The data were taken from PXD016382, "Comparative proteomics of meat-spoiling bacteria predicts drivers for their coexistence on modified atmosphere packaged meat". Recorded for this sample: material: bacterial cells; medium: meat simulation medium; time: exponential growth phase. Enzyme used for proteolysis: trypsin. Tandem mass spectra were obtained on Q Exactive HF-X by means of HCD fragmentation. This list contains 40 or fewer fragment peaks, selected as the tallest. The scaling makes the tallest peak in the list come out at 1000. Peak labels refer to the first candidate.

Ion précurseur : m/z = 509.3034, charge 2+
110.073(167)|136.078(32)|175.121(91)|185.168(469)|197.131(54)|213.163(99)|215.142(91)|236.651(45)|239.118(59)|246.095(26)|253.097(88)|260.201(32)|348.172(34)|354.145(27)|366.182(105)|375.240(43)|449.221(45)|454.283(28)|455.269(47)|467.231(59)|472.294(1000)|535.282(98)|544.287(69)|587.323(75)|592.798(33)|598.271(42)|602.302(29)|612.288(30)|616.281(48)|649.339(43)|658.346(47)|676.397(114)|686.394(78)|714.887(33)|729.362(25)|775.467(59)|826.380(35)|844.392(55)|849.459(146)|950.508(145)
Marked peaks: 260.20 (y2 +LK), 676.40 (y6), 775.47 (y7 +V), 215.14 (a2)
Assignment: EIVSDTILK
Assignment confidence: high, 90%
Molecular formula: C45H80N10O16
Explained intensity: 8%
Bonds covered: 3 of 8
Source protein: Arginine--tRNA ligase (argS, A0AAW8RDA5)
Taxon: Carnobacterium divergens
Measured neutral mass: 1016.592 Da